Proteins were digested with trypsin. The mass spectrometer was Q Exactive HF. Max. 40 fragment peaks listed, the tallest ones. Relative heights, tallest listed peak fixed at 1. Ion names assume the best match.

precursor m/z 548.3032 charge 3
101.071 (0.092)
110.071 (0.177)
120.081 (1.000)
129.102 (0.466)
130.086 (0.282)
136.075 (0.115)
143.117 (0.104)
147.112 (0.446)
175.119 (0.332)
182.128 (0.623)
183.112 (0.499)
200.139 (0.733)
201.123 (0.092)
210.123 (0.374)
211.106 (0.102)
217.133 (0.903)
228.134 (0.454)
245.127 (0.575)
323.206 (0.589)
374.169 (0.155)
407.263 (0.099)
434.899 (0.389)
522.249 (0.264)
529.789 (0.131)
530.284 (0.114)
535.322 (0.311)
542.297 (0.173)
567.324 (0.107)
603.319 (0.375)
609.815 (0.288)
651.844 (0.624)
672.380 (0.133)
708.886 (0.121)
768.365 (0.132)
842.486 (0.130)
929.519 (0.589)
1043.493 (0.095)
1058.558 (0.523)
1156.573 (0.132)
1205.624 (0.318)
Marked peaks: immonium F (120.08), int. PF-CO (217.13), a2 (200.14), y11++ (651.84), b3-H2O (323.21), y8 (929.52), int. PF (245.13), y9 (1058.56), y1-H2O (129.10), b2 (228.13), y1 (147.11), y11+++ (434.90), y10++ (603.32), b2-H2O (210.12), y10 (1205.62), y4 (535.32), b11-H2O++ (609.82), y1-NH3 (130.09), immonium H (110.07), p-H2O+++ (542.30), int. PFE (374.17), y5 (672.38), y9++ (529.79), y7 (842.49), b5-H2O (567.32), b2-NH3 (211.11), y3 (407.26), a1 (101.07)
Best candidate: QVLPFESGLHQFLK (confident)
Modifications: none
Formula: C78H119N19O20
Monoisotopic mass: 1641.8879 Da
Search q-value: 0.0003
Residues the ladder does not order: Q1-V2, G8-L9, F12-L13